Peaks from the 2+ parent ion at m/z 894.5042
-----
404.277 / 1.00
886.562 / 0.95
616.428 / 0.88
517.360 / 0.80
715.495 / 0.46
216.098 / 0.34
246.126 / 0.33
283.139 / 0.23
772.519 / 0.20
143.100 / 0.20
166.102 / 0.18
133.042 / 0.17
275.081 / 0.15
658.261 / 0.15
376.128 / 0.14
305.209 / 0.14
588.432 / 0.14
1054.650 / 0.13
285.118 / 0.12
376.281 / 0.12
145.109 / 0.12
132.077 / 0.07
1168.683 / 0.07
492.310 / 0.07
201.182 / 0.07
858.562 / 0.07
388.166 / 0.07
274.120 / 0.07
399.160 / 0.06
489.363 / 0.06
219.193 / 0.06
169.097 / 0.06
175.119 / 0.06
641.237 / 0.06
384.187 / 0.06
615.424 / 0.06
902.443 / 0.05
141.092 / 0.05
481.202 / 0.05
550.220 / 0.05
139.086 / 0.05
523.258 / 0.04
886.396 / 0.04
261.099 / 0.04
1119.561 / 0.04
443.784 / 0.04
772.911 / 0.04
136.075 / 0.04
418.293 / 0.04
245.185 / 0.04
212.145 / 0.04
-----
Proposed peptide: (itraq8)-VLVVGNPANTNC(cam)LI 99%
Monoisotopic mass: 1786.9918 Da; Error: +1.1 ppm; Share of listed intensity explained: 79%; Bond coverage: 9 of 13; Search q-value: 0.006; Protein's organism: Ctenopharyngodon idella; Precursor neutral mass: 1786.994 Da; Specificity: one end was not made by the enzyme
Ion assignments:
  404.277 b1
  886.562 b6
  616.428 b3
  517.360 b2
  715.495 b4
  216.098 int. NT
  246.126 int. C(cam)L-CO
  283.139 int. NPA
  772.519 b5
  133.042 imm. C(cam)
  275.081 int. NC(cam)
  658.261 int. PANTNC(cam)
  376.128 int. TNC(cam)
  305.209 intact tag
  588.432 a3
  1054.650 b8
  376.281 a1
  1168.683 b9
  858.562 a6
  274.120 int. C(cam)L
  489.363 a2
  169.097 int. PA
  384.187 int. PANT
  902.443 y8
  245.185 y2

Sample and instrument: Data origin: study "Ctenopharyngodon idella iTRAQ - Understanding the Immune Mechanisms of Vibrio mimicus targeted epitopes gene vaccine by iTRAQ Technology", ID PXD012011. Material from Ctenopharyngodon idella was analysed. Proteins were cut into peptides with trypsin. Instrument: Q Exactive.